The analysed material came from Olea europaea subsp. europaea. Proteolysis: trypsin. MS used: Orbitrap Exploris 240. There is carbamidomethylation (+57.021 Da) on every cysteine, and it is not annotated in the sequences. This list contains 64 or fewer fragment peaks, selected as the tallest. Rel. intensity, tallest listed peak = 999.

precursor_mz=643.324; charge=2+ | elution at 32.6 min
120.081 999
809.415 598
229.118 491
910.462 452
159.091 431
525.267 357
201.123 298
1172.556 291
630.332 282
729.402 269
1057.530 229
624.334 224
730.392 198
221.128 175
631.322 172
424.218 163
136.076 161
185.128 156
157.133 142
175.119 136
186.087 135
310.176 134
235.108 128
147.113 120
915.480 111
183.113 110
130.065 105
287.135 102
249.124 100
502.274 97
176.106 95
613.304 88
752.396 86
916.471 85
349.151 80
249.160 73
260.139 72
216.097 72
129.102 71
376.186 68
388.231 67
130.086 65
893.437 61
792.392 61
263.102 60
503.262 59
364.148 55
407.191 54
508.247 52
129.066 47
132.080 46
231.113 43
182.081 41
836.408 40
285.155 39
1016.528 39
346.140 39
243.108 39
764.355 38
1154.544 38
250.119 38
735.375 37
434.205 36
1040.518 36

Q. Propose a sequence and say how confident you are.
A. IDFTGQVTNYK
Estimated probability: 99%

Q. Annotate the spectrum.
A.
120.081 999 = Imm-F
809.415 598 = y7+
229.118 491 = b2+
910.462 452 = y8+
159.091 431 = ?
525.267 357 = y4+
201.123 298 = a2+
1172.556 291 = y10+
630.332 282 = ?
729.402 269 = ?
1057.530 229 = y9+
624.334 224 = y5+
730.392 198 = ?
221.128 175 = internal FT-CO
631.322 172 = ?
424.218 163 = y3+
136.076 161 = Imm-Y
185.128 156 = ?
157.133 142 = ?
175.119 136 = ?
186.087 135 = internal GQ
310.176 134 = y2+
235.108 128 = internal DF-CO
147.113 120 = y1+
915.480 111 = ?
183.113 110 = ?
130.065 105 = ?
287.135 102 = internal TGQ
249.124 100 = internal FT
502.274 97 = ?
176.106 95 = ?
613.304 88 = ?
752.396 86 = y6+
916.471 85 = ?
349.151 80 = ?
249.160 73 = ?
260.139 72 = ?
216.097 72 = internal TN
129.102 71 = y1-H2O+
376.186 68 = b3+
388.231 67 = ?
130.086 65 = y1-NH3+
893.437 61 = y8-NH3+
792.392 61 = y7-NH3+
263.102 60 = internal DF
503.262 59 = ?
364.148 55 = internal DFT
407.191 54 = y3-NH3+
508.247 52 = ?
129.066 47 = ?
132.080 46 = ?
231.113 43 = internal FT-H2O
182.081 41 = ?
836.408 40 = ?
285.155 39 = internal GQV
1016.528 39 = ?
346.140 39 = internal DFT-H2O
243.108 39 = ?
764.355 38 = ?
1154.544 38 = y10-H2O+
250.119 38 = ?
735.375 37 = ?
434.205 36 = internal FTGQ
1040.518 36 = ?

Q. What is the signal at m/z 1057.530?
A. The ion y9+ gives the peak at m/z 1057.530; it corresponds to the last 9 residues (FTGQVTNYK), charge 1+.

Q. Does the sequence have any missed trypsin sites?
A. Missed cleavages: none.

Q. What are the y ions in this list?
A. y1, y2, y3, y4, y5, y6, y7, y8, y9 and y10.